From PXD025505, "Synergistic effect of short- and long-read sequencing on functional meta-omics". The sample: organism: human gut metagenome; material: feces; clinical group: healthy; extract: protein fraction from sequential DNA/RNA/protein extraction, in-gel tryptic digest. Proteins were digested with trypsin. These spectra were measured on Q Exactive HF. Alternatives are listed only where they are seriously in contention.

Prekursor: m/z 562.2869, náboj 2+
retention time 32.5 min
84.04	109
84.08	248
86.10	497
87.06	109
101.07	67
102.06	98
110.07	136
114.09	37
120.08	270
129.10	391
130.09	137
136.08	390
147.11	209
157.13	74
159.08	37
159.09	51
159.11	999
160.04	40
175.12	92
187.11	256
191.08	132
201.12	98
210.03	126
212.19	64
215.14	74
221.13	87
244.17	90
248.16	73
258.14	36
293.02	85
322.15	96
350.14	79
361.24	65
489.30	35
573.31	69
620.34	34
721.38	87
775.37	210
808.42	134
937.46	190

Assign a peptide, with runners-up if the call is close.
- SVESTMQITK	firm

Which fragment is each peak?
- 84.04: imm E-H2O
- 84.08: imm K-NH3
- 86.10: imm L/I
- 101.07: imm Q
- 102.06: imm E
- 129.10: y1-H2O
- 130.09: y1-NH3
- 147.11: y1
- 159.11: a2
- 187.11: b2
- 215.14: internal-IT
- 248.16: y2
- 361.24: y3
- 489.30: y4
- 620.34: y5
- 721.38: y6
- 808.42: y7
- 937.46: y8

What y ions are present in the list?
y1, y2, y3, y4, y5, y6, y7 and y8.

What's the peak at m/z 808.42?
The ion observed at m/z 808.42 is y7. It represents the last 7 residues (STMQITK), charge 1+.